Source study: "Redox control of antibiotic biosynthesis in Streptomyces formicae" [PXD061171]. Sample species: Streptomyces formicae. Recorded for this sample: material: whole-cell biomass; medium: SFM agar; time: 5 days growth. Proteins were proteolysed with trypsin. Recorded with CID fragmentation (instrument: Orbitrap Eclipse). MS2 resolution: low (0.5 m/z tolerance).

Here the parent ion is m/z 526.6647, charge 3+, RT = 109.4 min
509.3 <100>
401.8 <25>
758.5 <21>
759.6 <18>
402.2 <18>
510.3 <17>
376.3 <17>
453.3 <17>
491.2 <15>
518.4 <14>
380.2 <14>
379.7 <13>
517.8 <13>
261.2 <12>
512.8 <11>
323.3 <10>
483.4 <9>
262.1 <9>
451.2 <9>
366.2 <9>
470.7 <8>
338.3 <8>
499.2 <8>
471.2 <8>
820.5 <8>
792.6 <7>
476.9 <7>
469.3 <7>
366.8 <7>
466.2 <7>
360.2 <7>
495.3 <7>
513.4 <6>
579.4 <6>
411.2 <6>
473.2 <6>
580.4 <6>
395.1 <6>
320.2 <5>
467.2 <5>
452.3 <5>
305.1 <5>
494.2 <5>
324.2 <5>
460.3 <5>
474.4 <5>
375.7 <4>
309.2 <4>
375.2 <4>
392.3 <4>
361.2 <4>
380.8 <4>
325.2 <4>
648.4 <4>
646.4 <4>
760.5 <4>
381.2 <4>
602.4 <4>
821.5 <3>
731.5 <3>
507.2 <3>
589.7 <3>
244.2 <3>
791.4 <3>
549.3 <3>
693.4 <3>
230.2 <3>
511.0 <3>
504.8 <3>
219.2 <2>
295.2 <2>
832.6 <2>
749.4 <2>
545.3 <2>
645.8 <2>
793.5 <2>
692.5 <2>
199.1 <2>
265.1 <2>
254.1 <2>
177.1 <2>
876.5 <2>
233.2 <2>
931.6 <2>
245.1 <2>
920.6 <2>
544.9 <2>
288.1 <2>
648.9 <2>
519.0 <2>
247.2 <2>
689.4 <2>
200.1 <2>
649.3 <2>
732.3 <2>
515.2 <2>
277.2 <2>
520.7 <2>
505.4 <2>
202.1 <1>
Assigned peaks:
- y6, 758.5
- y6++, 380.2
- b2 +[TMTpro]-LM, 549.3
- b3 +V, 648.4
- b4 +T, 749.4
- b5 +A, 820.5
- b5-H2O++, 401.8
- b5 iso1, 821.5
Likeliest peptide: [TMTpro]-LMVTAPFLLLR
Posterior probability: 90%
Mods: a TMTpro tag on the N-terminus
Formula: C69[13C]7H129N15[15N]2O16S
Share of listed intensity explained: 12%
Bond coverage: 4 of 10
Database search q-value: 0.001
From protein: D-beta-hydroxybutyrate dehydrogenase (KY5_6970, A0A291QK91)
Residues: 128-138
Precursor neutral mass: 1576.972 Da
Stretches of unproven order: L1-M2, P6-R11